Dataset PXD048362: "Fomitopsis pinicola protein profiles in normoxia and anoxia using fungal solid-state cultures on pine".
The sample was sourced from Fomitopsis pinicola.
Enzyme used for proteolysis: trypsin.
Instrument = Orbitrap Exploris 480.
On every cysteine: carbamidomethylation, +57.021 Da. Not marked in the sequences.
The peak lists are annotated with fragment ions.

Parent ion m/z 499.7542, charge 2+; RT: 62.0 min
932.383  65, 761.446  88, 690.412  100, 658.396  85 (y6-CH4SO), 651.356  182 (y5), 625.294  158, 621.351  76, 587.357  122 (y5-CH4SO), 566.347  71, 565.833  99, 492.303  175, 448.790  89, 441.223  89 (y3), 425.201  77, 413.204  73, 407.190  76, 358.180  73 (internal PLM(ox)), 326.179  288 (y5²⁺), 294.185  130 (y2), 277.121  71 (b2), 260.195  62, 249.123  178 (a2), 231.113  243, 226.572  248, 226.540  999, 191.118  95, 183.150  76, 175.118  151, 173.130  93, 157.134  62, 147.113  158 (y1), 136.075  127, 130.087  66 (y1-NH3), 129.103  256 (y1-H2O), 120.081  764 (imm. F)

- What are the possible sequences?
  * EFAPLM(ox)FK (confidence 99%)

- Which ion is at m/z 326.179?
  The ion y5²⁺ accounts for m/z 326.179: the last 5 residues (PLMFK), charge 2+.

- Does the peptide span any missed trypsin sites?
  No missed cleavages.

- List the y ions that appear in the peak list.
  y1, y2, y3 and y5.